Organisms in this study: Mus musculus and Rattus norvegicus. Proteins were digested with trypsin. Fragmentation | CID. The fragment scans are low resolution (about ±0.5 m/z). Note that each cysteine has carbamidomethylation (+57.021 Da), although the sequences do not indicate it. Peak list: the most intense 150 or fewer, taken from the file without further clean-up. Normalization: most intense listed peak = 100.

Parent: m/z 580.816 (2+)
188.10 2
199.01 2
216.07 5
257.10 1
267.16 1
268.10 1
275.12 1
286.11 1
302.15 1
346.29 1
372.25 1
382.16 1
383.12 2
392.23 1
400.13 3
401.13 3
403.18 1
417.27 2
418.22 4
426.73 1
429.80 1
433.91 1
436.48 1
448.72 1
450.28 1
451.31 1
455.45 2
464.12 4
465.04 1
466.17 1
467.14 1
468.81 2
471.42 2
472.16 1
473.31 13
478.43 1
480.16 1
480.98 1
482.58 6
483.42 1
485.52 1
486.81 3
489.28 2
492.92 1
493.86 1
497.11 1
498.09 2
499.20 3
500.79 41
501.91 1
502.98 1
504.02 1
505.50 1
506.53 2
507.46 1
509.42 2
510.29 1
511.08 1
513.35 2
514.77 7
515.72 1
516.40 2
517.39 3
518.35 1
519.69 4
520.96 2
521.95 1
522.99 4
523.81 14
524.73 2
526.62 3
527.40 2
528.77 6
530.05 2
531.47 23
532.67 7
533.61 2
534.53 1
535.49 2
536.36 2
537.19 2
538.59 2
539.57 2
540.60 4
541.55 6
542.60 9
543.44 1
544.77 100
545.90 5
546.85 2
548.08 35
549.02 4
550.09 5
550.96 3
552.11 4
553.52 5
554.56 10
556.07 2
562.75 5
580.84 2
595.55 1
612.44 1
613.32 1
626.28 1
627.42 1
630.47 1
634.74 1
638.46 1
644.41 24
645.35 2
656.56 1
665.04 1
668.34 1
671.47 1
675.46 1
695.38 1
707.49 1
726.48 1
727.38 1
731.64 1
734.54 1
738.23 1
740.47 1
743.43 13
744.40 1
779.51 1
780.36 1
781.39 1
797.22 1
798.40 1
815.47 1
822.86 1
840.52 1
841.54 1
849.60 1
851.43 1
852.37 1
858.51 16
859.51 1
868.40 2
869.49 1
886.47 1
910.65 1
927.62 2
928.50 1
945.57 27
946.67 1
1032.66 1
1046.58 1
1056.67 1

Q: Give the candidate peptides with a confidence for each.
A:
* NTSDVINAAKK [almost certain]

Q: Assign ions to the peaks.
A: 417.27 y4, 531.47 y5, 644.41 y6, 743.43 y7, 858.51 y8, 945.57 y9, 473.31 y9^2, 523.81 y10^2, 216.07 b2, 418.22 b4, 400.13 b4-H2O, 499.20 b5-H2O, 188.10 a2, 645.35 y6+i, 859.51 y8+i, 946.67 y9+i

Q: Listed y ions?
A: y4, y5, y6, y7, y8, y9 and y10.